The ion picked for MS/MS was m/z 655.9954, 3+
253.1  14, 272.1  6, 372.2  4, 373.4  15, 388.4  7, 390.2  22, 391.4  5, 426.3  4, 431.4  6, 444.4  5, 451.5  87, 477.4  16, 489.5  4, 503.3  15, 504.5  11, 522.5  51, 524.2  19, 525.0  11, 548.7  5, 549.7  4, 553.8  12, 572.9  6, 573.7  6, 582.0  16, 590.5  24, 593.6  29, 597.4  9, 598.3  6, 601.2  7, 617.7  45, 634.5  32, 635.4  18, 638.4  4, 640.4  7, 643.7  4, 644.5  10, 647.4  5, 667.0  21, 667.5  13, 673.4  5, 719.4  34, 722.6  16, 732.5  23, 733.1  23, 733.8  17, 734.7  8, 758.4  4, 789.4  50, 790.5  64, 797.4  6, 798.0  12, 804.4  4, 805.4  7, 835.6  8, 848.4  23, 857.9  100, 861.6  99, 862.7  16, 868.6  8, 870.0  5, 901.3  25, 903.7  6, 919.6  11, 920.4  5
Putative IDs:
#1 [TMTpro]-ALQDEWDAVMLHSF | high, 99%
Precursor mass error: +0.9 ppm
Matched intensity: 45%
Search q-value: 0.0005
Species: Mus musculus
Observed mass: 1964.964 Da
Fragment annotation:
253.1 → y2
372.2 → y3-H2O
390.2 → y3
391.4 → y3 M+1
451.5 → y8-H2O++
489.5 → b2
503.3 → y4
553.8 → y9++
582.0 → b7++
617.7 → b8++ or y10++
634.5 → y5
635.4 → y5 M+1
667.0 → b9++
732.5 → b4 or b10++
789.4 → b11++
804.4 → y7
861.6 → b5
862.7 → b5 M+1
901.3 → b13++
919.6 → y8
920.4 → y8 M+1

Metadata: The sample derives from Mus musculus. Proteomics part of a multi-omics study of retinal aging across nine genetically diverse mouse strains (C57BL/6J, 129S1/SvImJ, NZO/HlLtJ, WSB/EiJ, CAST/EiJ, PWK/PhJ, NOD/ShiLtJ, A/J, BALB/cJ) at 4, 12 and 18+ months in both sexes. Retinal samples were randomized into TMTpro 16-plex multiplexes with a pooled carrier channel, so each run mixes strains and ages. Cleaved with trypsin. The fragmentation method was CID, and the measurements were made on Orbitrap Eclipse. Fragments were measured at unit resolution, so match them within 0.5 m/z.